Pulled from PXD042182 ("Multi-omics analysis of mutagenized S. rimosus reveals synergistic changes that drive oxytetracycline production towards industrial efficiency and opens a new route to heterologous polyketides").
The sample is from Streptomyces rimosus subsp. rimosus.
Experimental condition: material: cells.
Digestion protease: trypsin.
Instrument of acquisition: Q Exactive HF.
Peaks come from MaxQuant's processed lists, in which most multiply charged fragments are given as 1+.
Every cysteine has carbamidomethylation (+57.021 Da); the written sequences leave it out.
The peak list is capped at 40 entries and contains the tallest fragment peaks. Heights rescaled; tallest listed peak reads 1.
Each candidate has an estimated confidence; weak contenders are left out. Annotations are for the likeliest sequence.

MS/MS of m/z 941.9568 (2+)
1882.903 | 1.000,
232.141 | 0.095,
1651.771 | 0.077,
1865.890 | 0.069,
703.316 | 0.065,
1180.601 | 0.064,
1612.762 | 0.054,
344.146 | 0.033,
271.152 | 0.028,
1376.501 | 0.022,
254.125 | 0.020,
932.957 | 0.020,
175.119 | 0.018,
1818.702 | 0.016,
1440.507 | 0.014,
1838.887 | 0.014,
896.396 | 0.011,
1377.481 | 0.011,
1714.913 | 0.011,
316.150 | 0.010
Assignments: {"y1 +R": 175.12, "y2 +G": 232.14, "y12": 1180.60, "y16": 1612.76, "b2 +NR": 271.15, "b6": 703.32, "b16": 1651.77, "b2-NH3": 254.13, "prec-H2O++": 932.96, "prec": 1882.90, "internal-TVD": 316.15}
Candidate peptides:
1. NRPYGDGVVTGYGTVDGR - possible
Observed mass: 1881.899 Da